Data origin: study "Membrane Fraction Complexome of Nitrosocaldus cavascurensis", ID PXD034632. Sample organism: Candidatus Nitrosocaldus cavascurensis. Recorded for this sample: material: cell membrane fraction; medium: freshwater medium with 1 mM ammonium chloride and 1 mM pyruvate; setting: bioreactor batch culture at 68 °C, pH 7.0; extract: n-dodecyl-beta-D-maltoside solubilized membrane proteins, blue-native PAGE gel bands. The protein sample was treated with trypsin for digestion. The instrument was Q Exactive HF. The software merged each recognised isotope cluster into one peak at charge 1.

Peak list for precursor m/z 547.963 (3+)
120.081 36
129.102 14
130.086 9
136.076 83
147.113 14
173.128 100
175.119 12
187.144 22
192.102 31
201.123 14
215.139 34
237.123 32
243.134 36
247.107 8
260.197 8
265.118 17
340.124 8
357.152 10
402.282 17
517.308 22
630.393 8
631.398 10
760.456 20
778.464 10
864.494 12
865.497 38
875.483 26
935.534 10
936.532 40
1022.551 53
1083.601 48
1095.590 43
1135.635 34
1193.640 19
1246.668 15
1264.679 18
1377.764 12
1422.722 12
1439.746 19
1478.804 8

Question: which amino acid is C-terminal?
That is lysine (K).

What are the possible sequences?
YTIEIFDGDKSILK [very strong]

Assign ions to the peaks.
y1 +K (147.11); y2 +L (260.20); y3^2 +I (187.14); y7 (760.46); y8 +D (875.48); y9 +F (1022.55); y10 +I (1135.64); y11 +E (1264.68); y12 +I (1377.76); y13 +T (1478.80); b2 +YT (265.12); y1-H2O (129.10); y1-NH3 (130.09); y11-H2O (1246.67); b2-H2O (247.11); a2 (237.12); int(SI-CO) (173.13); int(SI) (201.12); int(TI) (215.14); int(IE) (243.13); imm(F) (120.08); imm(Y) (136.08)

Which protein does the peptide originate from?
Uncharacterized protein (NCAV_1181, A0A2K5ARR9), residues 286 to 299.

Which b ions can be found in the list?
b2.

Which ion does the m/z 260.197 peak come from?
For m/z 260.197, the assignment is y2: the last 2 residues (LK), charge 1+.